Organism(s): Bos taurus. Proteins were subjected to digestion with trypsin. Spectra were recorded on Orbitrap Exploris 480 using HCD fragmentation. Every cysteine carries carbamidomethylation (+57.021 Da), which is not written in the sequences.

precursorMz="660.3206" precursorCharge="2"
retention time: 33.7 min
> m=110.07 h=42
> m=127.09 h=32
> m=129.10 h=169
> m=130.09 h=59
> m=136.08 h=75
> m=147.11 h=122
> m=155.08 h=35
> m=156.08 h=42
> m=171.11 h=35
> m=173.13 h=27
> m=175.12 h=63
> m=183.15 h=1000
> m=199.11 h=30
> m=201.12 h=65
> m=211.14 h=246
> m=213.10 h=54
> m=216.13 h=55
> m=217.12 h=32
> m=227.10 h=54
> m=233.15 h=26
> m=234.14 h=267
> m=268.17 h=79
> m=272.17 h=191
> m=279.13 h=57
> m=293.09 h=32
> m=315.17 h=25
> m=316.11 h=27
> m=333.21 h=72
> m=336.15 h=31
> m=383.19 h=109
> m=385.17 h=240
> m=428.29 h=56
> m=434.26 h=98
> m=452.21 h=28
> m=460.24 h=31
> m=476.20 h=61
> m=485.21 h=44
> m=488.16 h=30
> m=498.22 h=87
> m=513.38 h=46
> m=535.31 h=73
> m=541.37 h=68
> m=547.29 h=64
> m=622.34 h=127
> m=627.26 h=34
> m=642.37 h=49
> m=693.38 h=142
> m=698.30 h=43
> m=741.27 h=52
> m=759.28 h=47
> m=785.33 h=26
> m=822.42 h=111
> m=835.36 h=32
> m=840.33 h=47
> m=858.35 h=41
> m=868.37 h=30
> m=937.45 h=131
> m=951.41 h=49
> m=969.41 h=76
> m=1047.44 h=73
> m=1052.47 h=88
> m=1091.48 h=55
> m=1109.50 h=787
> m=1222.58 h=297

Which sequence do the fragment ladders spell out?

The precursor ion at m/z 660.3206 carries charge 2+, so its neutral mass is 1318.627 Da.

We read the y series from the C-terminus, starting from water plus a proton (19.018):
y1 147.11: +128.09 = K
y2 234.14: +87.03 = S
y3 333.21: +99.07 = V
y4 434.26: +101.05 = T
y5 535.31: +101.05 = T
y6 622.34: +87.03 = S
y7 693.38: +71.04 = A
y8 822.42: +129.04 = E
y9 937.45: +115.03 = D
y10 1052.47: +115.02 = D
y11 1109.50: +57.03 = G
y12 1222.58: +113.08 = L/I
Interval from the last y ion to the full peptide (MH+): 97.05 = P

Series: b; read from: N-terminus; start: a proton (1.007):
b2 211.14: +210.13 = a gap (could be L/I + P, in either order)
b3 268.17: +57.03 = G
b4 383.19: +115.02 = D
b5 498.22: +115.03 = D
b6 627.26: +129.04 = E
b7 698.30: +71.04 = A
b8 785.33: +87.03 = S

Sequence matched: PLGDDEASTTVSK (theoretical mass 1318.625 Da). These steps cannot tell L from I.

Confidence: 99%
Fragment ions:
- 129.10: y1-18
- 130.09: y1-17
- 147.11: y1
- 171.11: int. LG
- 173.13: int. TV-28
- 183.15: a2
- 201.12: int. TV
- 211.14: b2
- 216.13: y2-18
- 217.12: y2-17
- 234.14: y2
- 268.17: b3
- 316.11: int. DEA
- 333.21: y3
- 383.19: b4
- 434.26: y4
- 498.22: b5
- 535.31: y5
- 622.34: y6
- 627.26: b6
- 693.38: y7
- 698.30: b7
- 785.33: b8
- 822.42: y8
- 868.37: b9-18
- 937.45: y9
- 969.41: b10-18
- 1052.47: y10
- 1091.48: y11-18
- 1109.50: y11
- 1222.58: y12